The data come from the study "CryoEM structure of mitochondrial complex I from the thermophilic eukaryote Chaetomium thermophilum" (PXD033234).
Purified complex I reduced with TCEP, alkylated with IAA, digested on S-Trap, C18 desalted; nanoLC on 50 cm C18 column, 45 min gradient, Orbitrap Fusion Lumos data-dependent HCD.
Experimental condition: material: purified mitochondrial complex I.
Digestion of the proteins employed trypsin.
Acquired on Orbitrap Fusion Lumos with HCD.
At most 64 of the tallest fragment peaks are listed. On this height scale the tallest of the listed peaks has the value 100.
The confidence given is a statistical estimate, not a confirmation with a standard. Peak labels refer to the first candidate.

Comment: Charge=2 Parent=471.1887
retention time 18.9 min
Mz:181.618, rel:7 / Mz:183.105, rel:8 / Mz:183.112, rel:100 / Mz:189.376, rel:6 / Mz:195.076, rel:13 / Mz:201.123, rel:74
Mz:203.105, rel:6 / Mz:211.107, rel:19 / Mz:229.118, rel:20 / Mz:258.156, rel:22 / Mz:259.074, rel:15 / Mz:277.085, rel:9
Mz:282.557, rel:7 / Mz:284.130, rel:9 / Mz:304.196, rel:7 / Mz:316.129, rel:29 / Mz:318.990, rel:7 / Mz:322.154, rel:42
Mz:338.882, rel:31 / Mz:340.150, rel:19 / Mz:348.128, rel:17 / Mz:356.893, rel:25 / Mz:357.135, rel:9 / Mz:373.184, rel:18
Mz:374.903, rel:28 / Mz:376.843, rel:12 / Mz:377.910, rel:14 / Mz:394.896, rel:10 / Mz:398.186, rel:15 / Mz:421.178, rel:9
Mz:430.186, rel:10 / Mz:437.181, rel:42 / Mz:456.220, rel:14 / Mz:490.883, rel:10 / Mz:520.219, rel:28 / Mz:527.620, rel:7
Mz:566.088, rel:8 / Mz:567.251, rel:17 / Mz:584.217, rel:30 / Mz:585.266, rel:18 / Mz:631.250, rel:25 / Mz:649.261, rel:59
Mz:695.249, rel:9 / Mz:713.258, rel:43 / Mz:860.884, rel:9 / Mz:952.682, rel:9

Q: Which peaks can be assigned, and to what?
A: 322.154 -> y2; 437.181 -> y3; 584.217 -> y4; 713.258 -> y5; 357.135 -> y5^2+; 229.118 -> b2; 258.156 -> y2-CH4SO; 373.184 -> y3-CH4SO; 520.219 -> y4-CH4SO; 649.261 -> y5-CH4SO; 695.249 -> y5-H2O; 348.128 -> y5-H2O^2+; 211.107 -> b2-H2O; 340.150 -> b3-H2O; 201.123 -> a2

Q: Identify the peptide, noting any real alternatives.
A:
#1 EVEM[+15.9949]DM[+15.9949]R (0.99)

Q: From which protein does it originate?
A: NADH-ubiquinone oxidoreductase-like protein (CTHT_0011100, G0S0S8, Chaetomium thermophilum), residues 107 to 113.